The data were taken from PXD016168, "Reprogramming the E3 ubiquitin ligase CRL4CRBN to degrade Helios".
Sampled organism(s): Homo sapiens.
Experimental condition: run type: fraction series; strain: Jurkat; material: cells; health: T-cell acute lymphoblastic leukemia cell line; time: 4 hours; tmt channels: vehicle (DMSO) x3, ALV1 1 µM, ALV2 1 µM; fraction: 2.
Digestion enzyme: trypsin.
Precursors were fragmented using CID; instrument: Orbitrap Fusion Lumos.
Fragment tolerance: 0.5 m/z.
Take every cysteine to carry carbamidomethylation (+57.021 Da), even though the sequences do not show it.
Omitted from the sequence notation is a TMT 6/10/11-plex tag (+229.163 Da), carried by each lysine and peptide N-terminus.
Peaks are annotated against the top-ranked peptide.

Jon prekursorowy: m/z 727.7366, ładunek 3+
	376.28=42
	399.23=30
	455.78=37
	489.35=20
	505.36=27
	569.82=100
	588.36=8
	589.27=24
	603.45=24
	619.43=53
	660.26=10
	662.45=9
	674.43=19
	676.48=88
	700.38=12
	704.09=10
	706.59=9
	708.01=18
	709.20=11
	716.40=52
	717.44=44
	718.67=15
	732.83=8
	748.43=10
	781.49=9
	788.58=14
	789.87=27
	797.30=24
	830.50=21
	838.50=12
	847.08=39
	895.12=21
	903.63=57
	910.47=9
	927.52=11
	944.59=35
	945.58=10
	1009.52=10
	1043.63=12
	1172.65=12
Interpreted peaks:
y1: 376.28
y2: 489.35
y3: 603.45
y4: 717.44
y5: 830.50
y6: 944.59
y7: 1043.63
y8: 1172.65
b3: 589.27
b4: 660.26
b5++: 399.23
b6: 910.47
b6++: 455.78
b7: 1009.52
b7++: 505.36
b8++: 569.82
b9++: 619.43
b10++: 676.48
b11++: 732.83
b12++: 789.87
b13++: 847.08
b14++: 903.63
y4-NH3: 700.38
y6-NH3: 927.52
b5 or y12++: 797.30
y6 isotope: 945.58
Top candidate: EN[+0.9840]DAHLVEVNLNNIK (95%)
Formula: C89[13C]8H159N23[15N]2O31 | Theoretical neutral mass: 2180.1843 Da | Matched intensity: 78% | Bond coverage: 12 of 14 | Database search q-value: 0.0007 | Protein match: Tropomodulin-3 (TMOD3, Q9NYL9) | Neutral mass: 2180.188 Da | Order not fixed by the main ion series: E1-D3